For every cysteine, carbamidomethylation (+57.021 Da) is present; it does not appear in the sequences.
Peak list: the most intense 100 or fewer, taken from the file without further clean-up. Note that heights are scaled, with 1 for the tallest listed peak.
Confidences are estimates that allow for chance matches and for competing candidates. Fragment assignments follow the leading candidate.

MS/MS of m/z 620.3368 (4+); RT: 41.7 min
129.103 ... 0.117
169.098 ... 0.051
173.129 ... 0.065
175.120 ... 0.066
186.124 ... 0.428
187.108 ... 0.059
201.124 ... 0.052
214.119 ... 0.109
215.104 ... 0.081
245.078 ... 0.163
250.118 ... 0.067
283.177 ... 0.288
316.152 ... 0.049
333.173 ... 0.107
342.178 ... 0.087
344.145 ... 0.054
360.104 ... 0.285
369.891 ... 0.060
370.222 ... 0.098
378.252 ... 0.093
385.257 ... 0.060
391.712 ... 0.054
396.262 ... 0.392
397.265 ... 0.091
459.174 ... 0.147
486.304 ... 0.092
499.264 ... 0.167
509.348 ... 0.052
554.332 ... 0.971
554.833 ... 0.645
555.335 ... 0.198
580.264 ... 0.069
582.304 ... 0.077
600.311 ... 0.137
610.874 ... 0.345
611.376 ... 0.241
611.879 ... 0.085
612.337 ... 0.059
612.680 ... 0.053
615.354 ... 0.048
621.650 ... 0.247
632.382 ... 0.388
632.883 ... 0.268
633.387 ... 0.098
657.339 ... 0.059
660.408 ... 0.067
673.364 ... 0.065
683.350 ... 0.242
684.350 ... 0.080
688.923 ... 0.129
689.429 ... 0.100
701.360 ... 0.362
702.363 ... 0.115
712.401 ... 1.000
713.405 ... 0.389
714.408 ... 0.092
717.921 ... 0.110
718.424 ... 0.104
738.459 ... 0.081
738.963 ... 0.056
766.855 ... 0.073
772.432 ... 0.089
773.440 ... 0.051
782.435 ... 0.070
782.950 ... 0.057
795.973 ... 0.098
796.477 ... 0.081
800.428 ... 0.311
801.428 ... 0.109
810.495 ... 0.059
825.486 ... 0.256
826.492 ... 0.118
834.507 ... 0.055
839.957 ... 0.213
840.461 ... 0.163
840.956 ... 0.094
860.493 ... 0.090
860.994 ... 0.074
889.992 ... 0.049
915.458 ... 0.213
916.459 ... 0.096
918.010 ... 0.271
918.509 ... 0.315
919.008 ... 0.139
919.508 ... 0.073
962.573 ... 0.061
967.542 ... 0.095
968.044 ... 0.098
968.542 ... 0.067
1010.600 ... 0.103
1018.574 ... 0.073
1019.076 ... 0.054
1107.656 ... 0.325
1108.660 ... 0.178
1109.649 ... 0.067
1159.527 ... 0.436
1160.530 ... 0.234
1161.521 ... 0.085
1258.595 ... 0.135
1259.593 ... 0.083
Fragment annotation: y_6+ 712.40, y_10++ 554.33, y_10++ M+1 554.83, b_10+ 1159.53, int. GK 186.12, int. LPGK 396.26, y_6+ M+1 713.41, b_6+ 701.36, y_11++ 610.87, y_10+ 1107.66, b_7+ 800.43, int. PGK 283.18, int. DED 360.10, y_7+ 825.49, b_6-H2O+ 683.35, y_11++ M+1 611.38, b_10+ M+1 1160.53, b_8+ 915.46, y_15++ 839.96, y_10++ M+2 555.34, y_10+ M+1 1108.66, b_4+ 499.26, y_15++ M+1 840.46, int. DE 245.08, int. VDED 459.17, b_5+ 600.31, b_11+ 1258.60, y_7+ M+1 826.49, b_6+ M+1 702.36, y_13++ 717.92, int. NV 214.12, b_7+ M+1 801.43, y_13++ M+1 718.42, y_9+ 1010.60, b_3+ 370.22, b_8+ M+1 916.46, y_15++ M+2 840.96, y_6+ M+2 714.41, y_4+ 486.30, int. LPGK M+1 397.27, a_7+ 772.43, b_6-H2O++ 342.18, y_11++ M+2 611.88, b_11+ M+1 1259.59, int. VD 215.10, b_6-H2O+ M+1 684.35, b_5-H2O+ 582.30, b_10++ 580.26, y_12++ 660.41, y_1+ 175.12, int. TV-CO 173.13, a_6+ 673.36, y_3+ 385.26, y_10+++ 369.89, int. VD-CO 187.11, b_7-H2O++ 391.71, int. VDE 344.15, int. TV 201.12, a_7+ M+1 773.44, int. TVD 316.15, y_5+ 615.35
Proposed sequence: RNVETTVDEDVLPGKLPETPLR - confident, 99%
Chemical formula: C107H180N30O37
Calculated monoisotopic mass: 2477.3126 Da
Error: +2.2 ppm
Share of listed intensity explained: 74%
Cleavages seen: 17 of 21

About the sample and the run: The analysed material came from Homo sapiens. Fragmentation technique: HCD.